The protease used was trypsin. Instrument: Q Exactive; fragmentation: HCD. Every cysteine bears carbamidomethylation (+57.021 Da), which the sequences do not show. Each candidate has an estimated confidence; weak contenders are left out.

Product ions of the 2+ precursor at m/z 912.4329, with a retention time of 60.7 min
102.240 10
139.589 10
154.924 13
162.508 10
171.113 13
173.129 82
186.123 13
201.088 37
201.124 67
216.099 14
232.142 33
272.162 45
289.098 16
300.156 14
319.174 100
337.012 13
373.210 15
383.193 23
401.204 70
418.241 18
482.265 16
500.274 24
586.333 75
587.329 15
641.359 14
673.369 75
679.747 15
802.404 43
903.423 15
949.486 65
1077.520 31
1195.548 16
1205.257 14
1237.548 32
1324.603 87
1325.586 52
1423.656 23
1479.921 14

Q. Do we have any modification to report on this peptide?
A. No, nothing to report.

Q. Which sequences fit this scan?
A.
#1 TVAEVSCQFESPAVSGR - 0.99

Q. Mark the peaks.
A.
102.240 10 unknown
139.589 10 unknown
154.924 13 unknown
162.508 10 unknown
171.113 13 int. VA
173.129 82 a2
186.123 13 unknown
201.088 37 int. AE
201.124 67 b2
216.099 14 unknown
232.142 33 y2
272.162 45 b3
289.098 16 int. CQ
300.156 14 int. VAE
319.174 100 y3
337.012 13 unknown
373.210 15 a4
383.193 23 b4-H2O
401.204 70 b4
418.241 18 y4
482.265 16 b5-H2O
500.274 24 b5
586.333 75 y6
587.329 15 unknown
641.359 14 unknown
673.369 75 y7
679.747 15 unknown
802.404 43 y8
903.423 15 parent-H2O++
949.486 65 y9
1077.520 31 y10
1195.548 16 unknown
1205.257 14 unknown
1237.548 32 y11
1324.603 87 y12
1325.586 52 unknown
1423.656 23 y13
1479.921 14 unknown

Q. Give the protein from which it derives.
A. FHA domain-containing protein (Mp_1g04060, A0AAF6ALB1), residues 105 to 121 (not unique: other genes encoding it, 1).

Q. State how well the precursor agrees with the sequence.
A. Referenced to the computed m/z of 912.4333, the error is -0.4 ppm.